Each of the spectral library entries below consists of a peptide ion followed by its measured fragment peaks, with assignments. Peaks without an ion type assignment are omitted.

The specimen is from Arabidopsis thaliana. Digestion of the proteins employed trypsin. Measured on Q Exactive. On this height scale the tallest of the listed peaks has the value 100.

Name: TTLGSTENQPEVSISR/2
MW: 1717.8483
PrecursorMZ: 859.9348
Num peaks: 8
462.269 16 y4
561.333 10 y5
787.434 100 y7
1029.538 40 y9
1158.578 25 y10
1259.637 49 y11
1346.663 23 y12
1403.687 78 y13
P(correct): 0.99